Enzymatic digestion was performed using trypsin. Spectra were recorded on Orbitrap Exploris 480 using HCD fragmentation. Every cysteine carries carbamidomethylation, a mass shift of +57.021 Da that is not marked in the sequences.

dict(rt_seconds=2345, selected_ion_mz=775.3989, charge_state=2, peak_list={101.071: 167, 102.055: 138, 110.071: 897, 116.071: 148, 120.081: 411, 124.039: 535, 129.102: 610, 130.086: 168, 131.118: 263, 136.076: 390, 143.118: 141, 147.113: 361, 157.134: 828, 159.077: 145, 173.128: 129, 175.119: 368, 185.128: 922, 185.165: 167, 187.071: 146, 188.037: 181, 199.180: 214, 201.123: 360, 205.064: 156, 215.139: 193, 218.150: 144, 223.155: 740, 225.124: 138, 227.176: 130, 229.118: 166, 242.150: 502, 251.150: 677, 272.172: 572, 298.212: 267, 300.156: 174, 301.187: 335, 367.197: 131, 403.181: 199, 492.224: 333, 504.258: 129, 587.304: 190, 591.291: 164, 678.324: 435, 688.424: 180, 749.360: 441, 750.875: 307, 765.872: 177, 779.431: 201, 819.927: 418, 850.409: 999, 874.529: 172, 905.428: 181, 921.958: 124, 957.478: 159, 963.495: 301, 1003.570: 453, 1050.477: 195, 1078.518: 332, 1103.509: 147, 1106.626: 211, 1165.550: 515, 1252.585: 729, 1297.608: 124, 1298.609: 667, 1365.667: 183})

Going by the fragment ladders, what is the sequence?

The precursor ion at m/z 775.3989 carries charge 2+, so its neutral mass is 1548.783 Da.

y ladder, read from the C-terminal end, beginning with water plus a proton (19.018):
y1 147.113: +128.095 = K
y2 218.150: +71.037 = A
y4 492.224: +274.074 = possibly C(+57.02) + N
y5 591.291: +99.067 = V
y6 678.324: +87.033 = S
y7 749.360: +71.036 = A
y8 850.409: +101.049 = T
y9 963.495: +113.086 = L/I
y10 1078.518: +115.023 = D
y11 1165.550: +87.032 = S
y12 1252.585: +87.035 = S
y13 1365.667: +113.082 = L/I
Subtract the last y ion from the whole peptide (MH+): 184.12 = possibly A + L/I

b ladder (N-terminus first), start = proton (1.007):
b2 185.128: +184.121 = possibly A + L/I
b3 298.212: +113.084 = L/I
b ion 587.304: +289.092 = possibly C(+57.02) + E

From these steps alone: <184.121>LSSDLTASV<274.074>AK. Read L as L or I.

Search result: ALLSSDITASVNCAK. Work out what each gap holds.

AL weighs 184.121, for the gap of 184.121.
NC(cam) weighs 274.074, for the gap of 274.074.
The whole peptide comes to 1548.782 Da, against 1548.783 measured.

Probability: 0.99
Marked peaks:
ion	m/z
y1-H2O	129.102
y1-NH3	130.086
y1	147.113
a2	157.134
b2	185.128
y2-NH3	201.123
y2	218.150
b3	298.212
int(LSSD)	403.181
y4	492.224
b6	587.304
y5	591.291
y6	678.324
y7	749.360
y8	850.409
y9	963.495
y10	1078.518
y11	1165.550
y12	1252.585
y13	1365.667